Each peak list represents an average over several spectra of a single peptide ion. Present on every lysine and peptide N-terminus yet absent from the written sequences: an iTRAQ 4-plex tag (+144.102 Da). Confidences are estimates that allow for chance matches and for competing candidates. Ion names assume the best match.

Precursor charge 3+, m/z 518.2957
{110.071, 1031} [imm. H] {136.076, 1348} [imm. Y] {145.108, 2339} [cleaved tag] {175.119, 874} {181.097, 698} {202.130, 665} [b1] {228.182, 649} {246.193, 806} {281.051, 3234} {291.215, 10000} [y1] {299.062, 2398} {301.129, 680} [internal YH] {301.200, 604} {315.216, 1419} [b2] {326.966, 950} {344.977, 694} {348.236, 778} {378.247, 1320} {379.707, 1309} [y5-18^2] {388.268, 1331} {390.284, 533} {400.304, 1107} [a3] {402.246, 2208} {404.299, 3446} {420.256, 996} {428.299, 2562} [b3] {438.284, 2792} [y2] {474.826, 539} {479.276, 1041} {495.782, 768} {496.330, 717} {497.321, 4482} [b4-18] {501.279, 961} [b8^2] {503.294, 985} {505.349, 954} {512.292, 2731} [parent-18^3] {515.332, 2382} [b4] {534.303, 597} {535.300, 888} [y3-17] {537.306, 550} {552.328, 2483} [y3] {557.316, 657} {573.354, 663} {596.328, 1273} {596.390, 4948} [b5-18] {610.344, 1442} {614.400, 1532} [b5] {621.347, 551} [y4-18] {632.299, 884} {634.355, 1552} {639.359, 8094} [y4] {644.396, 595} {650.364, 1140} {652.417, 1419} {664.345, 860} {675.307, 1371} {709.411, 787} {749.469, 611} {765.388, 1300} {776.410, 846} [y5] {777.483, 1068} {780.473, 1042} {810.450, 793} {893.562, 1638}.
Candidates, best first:
1. GLLSVYHSNFK, 0.99
Mods: only the fixed ones; Formula: C67[13C]6H113N17[15N]2O18; Share of listed intensity explained: 54%; Backbone bonds with an ion: 10 of 10; Order not fixed by the main ion series: none

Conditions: Sample species: Plasmodium falciparum. Fragmentation used: HCD.